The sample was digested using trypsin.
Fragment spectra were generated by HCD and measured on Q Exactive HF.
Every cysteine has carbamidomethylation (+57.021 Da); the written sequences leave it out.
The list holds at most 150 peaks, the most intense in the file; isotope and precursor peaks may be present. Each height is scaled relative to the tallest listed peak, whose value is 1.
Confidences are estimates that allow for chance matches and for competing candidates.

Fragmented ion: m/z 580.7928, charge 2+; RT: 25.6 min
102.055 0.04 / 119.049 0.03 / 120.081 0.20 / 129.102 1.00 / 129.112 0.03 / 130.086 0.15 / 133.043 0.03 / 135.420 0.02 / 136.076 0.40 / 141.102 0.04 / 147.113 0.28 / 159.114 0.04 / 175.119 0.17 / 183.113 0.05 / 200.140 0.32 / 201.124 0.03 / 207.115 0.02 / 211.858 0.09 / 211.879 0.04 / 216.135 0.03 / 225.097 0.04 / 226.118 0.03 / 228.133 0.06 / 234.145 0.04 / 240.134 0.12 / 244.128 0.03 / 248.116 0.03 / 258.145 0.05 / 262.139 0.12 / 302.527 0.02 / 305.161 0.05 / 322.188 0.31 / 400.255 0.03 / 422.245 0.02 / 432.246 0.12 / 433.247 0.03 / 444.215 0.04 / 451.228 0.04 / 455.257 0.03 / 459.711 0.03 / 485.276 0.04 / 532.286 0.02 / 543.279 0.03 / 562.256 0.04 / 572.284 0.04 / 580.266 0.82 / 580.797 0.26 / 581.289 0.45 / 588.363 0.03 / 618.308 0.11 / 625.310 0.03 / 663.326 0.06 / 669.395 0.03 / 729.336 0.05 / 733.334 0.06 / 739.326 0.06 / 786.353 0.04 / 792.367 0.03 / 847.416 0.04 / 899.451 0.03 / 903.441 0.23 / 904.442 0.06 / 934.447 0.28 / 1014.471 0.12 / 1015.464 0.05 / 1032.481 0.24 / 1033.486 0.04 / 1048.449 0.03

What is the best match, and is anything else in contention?
KEGLDADGLDK
Estimated confidence: near certain
Other candidates: none found

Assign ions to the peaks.
129.102 [y1-H2O]; 147.113 [y1]; 580.797 [precursor++]; 1032.481 [y10]; 903.441 [y9]; 130.086 [y1-NH3]; 432.246 [y4]; 1014.471 [b10]; 240.134 [b2-H2O]; 262.139 [y2]; 618.308 [y6]; 904.442 [y9 isotope]; 733.334 [y7]; 729.336 [b7]; 258.145 [b2]; 102.055 [E immonium]; 786.353 [b8]; 1033.486 [y10 isotope]; 572.284 [precursor-NH3++]; 244.128 [y2-H2O]; 899.451 [b9]; 433.247 [y4 isotope]; 543.279 [b5]

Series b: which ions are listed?
b2, b5, b7, b8, b9 and b10.

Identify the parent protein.
Acetate kinase (ackA, Q18B36), residues 257 to 267.

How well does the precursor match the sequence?
The calculated m/z equals 580.7933; accordingly, the error equals -0.9 ppm.

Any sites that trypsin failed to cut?
Missed cleavage count: 1; located after K1.